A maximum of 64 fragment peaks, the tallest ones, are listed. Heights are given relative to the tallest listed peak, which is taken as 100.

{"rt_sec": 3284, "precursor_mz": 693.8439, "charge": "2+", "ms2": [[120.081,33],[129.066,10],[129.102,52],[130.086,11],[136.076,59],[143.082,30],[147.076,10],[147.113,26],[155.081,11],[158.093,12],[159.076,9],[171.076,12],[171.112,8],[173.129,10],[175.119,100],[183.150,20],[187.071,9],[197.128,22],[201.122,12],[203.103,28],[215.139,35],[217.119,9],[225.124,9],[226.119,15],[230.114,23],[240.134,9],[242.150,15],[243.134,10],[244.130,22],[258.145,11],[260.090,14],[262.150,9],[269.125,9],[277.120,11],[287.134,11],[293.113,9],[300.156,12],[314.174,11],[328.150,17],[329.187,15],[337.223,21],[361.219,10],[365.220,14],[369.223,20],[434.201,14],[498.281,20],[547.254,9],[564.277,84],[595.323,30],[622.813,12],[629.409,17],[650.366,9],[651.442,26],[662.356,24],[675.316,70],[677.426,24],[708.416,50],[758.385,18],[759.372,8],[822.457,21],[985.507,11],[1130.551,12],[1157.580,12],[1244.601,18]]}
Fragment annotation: 136.08 = immonium Y | 143.08 = b1 | 158.09 = y1-NH3 | 175.12 = y1 | 230.11 = b2 | 260.09 = int SGD | 262.15 = y2 | 269.13 = b3-H2O | 287.13 = b3 | 361.22 = y3 | 498.28 = y4 | 622.81 = y11++ | 708.42 = y6 | 822.46 = y7 | 1157.58 = y10 | 1244.60 = y11
Match: (+43.01)-VSGDYNPIHVSR
P(correct): 85%
Elemental formula: C59H91N19O20
Monoisotopic mass: 1385.6688 Da
Mass error: +3.2 ppm
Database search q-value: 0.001
Residues the ladder does not order: D4-Y5, P7-I8

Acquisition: Organism: Sporothrix sp. Digestion of the proteins employed trypsin. Spectra were acquired by HCD fragmentation; the instrument was Orbitrap Exploris 480.